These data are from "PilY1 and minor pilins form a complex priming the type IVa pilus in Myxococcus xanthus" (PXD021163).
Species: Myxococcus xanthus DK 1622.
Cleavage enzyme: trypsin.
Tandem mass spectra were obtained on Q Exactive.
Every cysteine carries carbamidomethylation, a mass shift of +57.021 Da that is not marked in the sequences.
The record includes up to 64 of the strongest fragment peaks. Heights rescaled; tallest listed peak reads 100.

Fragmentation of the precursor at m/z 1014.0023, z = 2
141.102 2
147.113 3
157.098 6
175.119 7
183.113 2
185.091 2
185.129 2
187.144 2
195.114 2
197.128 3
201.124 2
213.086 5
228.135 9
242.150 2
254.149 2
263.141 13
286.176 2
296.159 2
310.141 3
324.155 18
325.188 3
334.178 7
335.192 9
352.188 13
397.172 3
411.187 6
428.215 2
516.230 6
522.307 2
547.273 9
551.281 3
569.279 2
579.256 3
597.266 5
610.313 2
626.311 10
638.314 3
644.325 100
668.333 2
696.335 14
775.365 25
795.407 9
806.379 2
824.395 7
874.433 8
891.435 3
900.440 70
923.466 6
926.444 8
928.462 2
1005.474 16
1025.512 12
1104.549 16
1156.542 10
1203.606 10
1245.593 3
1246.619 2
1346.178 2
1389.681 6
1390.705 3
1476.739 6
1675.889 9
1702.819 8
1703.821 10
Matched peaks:
m/z 147.113: y1 +K
m/z 335.192: y3 +ST
m/z 547.273: y5 +PD
m/z 644.325: y6 +P
m/z 775.365: y7 +M
m/z 874.433: y8 +V
m/z 1005.474: y9 +M
m/z 1104.549: y10 +V
m/z 1203.606: y11 +V
m/z 1389.681: y12 +W
m/z 1476.739: y13 +S
m/z 1702.819: y15 +PE
m/z 900.440: y16++ +P
m/z 157.098: b2 +VG
m/z 228.135: b3 +A
m/z 325.188: b4 +P
m/z 551.281: b6 +PE
m/z 638.314: b7 +S
m/z 824.395: b8 +W
m/z 923.466: b9 +V
m/z 626.311: y6-H2O
m/z 891.435: y16-H2O++
m/z 806.379: b8-H2O
m/z 185.091: internal PD-CO
m/z 195.114: internal PP
m/z 213.086: internal PD
m/z 310.141: internal PPD
m/z 324.155: internal PPE
m/z 397.172: internal PPDS
m/z 411.187: internal PPES
m/z 597.266: internal PPESW
m/z 696.335: internal PPESWV
m/z 1703.821: y15 iso1
Peptide call: VGAPPESWVVMVMPPDSTK (prob. 0.99)
Modified residues: none
Theoretical neutral mass: 2025.9904 Da
Error: -0.2 ppm
Bonds covered: 14 of 18
Source protein: Phosphotransferase (MXAN_2042, Q1DAQ2)
Observed mass: 2025.990 Da
Stretches of unproven order: V1-G2, P5-E6, P15-D16, S17-T18